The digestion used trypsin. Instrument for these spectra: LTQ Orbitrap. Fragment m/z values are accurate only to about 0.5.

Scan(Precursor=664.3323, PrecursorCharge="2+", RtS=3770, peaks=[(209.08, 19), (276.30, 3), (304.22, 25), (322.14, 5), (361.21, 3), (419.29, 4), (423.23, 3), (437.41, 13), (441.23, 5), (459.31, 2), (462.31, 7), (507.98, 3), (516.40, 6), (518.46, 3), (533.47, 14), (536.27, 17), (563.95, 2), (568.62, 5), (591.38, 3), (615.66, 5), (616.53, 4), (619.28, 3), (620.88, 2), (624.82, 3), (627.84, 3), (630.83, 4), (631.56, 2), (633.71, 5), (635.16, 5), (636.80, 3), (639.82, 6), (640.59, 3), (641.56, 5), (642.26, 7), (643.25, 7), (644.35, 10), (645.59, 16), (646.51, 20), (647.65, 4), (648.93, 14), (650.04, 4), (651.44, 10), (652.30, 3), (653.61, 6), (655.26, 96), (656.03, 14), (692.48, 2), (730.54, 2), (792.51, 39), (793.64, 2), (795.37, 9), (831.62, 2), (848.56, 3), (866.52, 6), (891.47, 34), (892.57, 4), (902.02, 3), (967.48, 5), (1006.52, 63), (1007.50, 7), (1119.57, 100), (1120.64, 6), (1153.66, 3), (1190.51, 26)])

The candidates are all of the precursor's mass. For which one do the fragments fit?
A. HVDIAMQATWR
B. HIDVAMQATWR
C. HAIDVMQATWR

Option C, HAIDVMQATWR. How many b and y ions match? 10 for A, 10 for B and 16 for C.

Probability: 99%
Annotated peaks:
  361.21 y2
  462.31 y3
  533.47 y4
  792.51 y6
  891.47 y7
  1006.52 y8
  1119.57 y9
  1190.51 y10
  209.08 b2
  322.14 b3
  536.27 b5
  795.37 b7
  866.52 b8
  967.48 b9
  1153.66 b10
  644.35 y5-NH3
  304.22 b3-H2O
  419.29 b4-H2O
  437.41 y7-H2O++ or b4
  655.26 p-H2O++
  793.64 y6 iso1
  892.57 y7 iso1
  1007.50 y8 iso1
  1120.64 y9 iso1